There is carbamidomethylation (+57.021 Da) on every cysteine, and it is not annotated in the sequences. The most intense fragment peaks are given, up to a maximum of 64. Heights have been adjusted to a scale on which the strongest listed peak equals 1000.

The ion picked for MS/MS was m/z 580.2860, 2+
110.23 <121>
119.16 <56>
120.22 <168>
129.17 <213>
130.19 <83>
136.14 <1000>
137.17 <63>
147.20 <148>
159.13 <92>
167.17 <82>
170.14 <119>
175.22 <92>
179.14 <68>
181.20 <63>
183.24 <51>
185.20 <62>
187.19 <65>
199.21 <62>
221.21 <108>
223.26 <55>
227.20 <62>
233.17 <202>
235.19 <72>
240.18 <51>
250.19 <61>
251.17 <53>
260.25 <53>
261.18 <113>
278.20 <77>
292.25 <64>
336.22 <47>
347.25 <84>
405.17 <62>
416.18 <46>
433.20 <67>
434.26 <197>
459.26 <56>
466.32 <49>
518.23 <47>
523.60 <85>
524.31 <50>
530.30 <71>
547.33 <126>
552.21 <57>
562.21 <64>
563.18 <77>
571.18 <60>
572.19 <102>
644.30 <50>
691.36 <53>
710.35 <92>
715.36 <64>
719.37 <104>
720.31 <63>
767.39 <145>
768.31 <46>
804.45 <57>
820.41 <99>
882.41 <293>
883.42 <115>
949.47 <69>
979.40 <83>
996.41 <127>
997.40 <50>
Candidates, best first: {"YNN[Deamidated]GYISSLK": "confident"}
PTMs: deamidation on N3; Chemical formula: C52H78N12O18; Monoisotopic mass: 1158.5557 Da; Share of listed intensity explained: 34%; Order not fixed by the main ion series: Y1-N2
Annotated peaks: 882.41 is y8 | 129.17 is y1-H2O | 434.26 is y4 | 147.20 is y1 | 767.39 is y7 | 996.41 is y9 or b9-NH3 | 547.33 is y5 | 883.42 is y8 isotope | 261.18 is b2-NH3 | 710.35 is y6 | 347.25 is y3 | 979.40 is y9-NH3 | 278.20 is b2 | 530.30 is y5-NH3 | 433.20 is b4-NH3 | 250.19 is a2 | 260.25 is y2 | 768.31 is y7 isotope | 416.18 is y4-H2O

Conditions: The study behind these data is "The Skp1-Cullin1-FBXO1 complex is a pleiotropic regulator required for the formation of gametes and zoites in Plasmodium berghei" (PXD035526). Sampled organism(s): Plasmodium berghei anka. Sample conditions: strain: ANKA; extract: anti-HA co-immunoprecipitation. Fragment tolerance: 0.5 m/z.